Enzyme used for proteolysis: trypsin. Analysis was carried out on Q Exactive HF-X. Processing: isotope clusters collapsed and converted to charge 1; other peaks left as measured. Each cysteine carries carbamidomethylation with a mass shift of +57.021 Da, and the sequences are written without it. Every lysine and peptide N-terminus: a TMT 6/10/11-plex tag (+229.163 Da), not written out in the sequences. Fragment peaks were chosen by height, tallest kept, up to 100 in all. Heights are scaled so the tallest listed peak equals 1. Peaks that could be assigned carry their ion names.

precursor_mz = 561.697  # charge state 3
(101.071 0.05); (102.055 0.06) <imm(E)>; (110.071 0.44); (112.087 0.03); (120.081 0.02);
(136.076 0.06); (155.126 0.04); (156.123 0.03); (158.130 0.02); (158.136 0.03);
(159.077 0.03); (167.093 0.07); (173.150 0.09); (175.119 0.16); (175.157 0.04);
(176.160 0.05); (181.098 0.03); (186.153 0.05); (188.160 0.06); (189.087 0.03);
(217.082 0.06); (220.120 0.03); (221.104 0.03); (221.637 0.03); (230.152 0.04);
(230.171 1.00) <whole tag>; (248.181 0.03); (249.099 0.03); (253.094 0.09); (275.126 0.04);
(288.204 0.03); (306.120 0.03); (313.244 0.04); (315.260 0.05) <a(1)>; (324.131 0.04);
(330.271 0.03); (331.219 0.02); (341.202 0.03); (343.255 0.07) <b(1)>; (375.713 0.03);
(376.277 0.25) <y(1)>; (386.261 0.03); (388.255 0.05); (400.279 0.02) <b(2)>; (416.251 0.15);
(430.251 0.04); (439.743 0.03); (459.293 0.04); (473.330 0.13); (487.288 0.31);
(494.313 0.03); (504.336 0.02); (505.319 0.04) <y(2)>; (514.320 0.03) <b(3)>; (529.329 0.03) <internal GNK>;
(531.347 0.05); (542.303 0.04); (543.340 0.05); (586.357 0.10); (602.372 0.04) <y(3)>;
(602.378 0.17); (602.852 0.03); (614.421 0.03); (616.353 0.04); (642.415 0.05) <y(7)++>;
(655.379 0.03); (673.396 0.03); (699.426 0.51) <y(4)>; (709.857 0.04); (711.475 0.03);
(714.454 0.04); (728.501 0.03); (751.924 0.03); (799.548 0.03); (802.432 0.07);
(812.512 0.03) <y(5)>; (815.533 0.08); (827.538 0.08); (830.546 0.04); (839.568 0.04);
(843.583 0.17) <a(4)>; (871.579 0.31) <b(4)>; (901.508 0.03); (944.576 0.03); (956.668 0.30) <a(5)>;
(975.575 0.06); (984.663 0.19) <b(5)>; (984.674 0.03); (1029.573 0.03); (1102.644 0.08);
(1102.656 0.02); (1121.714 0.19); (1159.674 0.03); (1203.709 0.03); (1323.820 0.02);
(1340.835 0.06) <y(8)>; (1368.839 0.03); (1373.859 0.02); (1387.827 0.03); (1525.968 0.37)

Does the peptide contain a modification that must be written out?
No, there is none to report.

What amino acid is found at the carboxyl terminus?
Lysine (K)

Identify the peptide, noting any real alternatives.
IGNKLPPEK - 99%

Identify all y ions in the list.
y1, y2, y3, y4, y5, y7 and y8.